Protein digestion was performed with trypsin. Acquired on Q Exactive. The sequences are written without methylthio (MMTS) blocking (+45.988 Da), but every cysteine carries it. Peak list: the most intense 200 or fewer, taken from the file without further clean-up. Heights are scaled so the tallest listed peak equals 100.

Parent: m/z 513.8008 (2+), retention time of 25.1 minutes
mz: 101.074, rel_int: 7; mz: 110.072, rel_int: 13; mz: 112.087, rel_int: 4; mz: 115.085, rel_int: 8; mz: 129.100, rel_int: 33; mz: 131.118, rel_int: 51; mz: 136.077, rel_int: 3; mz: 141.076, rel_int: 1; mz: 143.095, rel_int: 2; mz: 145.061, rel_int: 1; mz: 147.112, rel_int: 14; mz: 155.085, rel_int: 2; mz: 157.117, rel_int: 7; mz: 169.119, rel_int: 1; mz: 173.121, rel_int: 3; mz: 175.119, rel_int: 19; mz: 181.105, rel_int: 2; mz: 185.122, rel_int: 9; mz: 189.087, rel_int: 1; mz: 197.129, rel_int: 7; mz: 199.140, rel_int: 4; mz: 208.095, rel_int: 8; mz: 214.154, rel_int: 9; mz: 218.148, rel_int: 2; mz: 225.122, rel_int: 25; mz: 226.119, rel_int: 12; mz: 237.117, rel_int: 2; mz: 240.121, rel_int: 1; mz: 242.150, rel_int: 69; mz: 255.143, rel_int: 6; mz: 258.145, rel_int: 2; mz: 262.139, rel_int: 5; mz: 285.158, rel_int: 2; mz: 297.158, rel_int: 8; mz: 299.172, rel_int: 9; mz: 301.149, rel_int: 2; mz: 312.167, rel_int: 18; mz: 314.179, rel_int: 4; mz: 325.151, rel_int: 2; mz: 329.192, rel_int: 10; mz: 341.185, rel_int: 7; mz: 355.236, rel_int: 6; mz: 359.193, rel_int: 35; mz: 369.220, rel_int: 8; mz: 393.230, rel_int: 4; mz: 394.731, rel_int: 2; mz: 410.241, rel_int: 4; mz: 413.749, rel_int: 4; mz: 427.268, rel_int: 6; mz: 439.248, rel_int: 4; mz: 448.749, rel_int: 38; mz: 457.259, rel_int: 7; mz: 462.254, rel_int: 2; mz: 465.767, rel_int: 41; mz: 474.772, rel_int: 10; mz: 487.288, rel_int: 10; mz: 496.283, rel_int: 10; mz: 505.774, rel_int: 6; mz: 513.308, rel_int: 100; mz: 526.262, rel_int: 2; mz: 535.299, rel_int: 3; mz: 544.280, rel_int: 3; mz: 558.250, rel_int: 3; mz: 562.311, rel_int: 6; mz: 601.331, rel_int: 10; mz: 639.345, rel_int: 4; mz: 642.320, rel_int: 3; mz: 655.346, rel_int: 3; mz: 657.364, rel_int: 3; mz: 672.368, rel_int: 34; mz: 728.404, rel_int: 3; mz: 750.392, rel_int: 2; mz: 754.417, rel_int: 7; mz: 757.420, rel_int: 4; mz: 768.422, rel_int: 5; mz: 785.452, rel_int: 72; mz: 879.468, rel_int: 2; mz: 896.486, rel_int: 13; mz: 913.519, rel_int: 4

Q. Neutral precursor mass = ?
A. Taking the proton mass 1.00728 off the m/z and then multiplying by 2 gives 1025.587 Da.

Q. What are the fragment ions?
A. 147.112 -> y1 | 214.154 -> a2 | 225.122 -> b2-NH3 | 242.150 -> b2 | 262.139 -> y2 | 299.172 -> internal LAN | 341.185 -> y3-H2O | 355.236 -> b3 | 359.193 -> y3 | 393.230 -> y7 2+ | 427.268 -> internal LANK | 448.749 -> y8-NH3 2+ | 457.259 -> y8 2+ | 487.288 -> y4 | 601.331 -> y5 | 655.346 -> y6-NH3 | 672.368 -> y6 | 768.422 -> y7-NH3 | 785.452 -> y7 | 896.486 -> y8-NH3 | 913.519 -> y8

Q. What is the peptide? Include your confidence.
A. LQLANKPDK 99%

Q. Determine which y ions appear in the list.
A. y1, y2, y3, y4, y5, y6, y7 and y8.

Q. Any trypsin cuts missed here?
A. Missed sites: 0.

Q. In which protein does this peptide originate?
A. Sorting nexin-2 (SNX2, A0A8V0X9Z2), residues 433 to 441 (shared; other genes: 1).